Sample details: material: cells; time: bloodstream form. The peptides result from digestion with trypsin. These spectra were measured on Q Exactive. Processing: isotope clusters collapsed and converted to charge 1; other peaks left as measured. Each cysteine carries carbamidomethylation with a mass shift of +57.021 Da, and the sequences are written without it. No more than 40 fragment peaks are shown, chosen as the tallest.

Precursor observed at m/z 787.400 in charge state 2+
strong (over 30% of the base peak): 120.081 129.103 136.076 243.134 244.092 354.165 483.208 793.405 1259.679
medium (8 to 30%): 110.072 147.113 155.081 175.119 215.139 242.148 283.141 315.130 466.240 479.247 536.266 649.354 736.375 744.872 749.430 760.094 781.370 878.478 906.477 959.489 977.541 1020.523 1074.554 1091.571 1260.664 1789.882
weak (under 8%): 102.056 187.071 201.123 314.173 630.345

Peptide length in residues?
15 residues long.

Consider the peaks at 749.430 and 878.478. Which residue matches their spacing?
Observed 129.048, residue mass 129.043, matched to glutamate (E).

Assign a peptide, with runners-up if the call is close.
#1 DAGAPANVEALVQYR (prob. 0.99)

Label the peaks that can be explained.
244.092 = b_3, 136.076 = imm(Y), 1259.679 = y_11, 878.478 = y_7, 175.119 = y_1, 749.430 = y_6, 283.141 = int. PAN, 1074.554 = y_9-NH3, 977.541 = y_8, 466.240 = y_3, 315.130 = b_4, 187.071 = b_2, 102.056 = imm(E), 630.345 = y_11²⁺, 314.173 = int. EAL

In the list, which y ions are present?
y1, y3, y6, y7, y8 and y11.

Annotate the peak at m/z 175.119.
The peak at m/z 175.119 comes from y_1, that is, the last residue (R), charge 1+.

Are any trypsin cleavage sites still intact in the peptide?
No site was missed.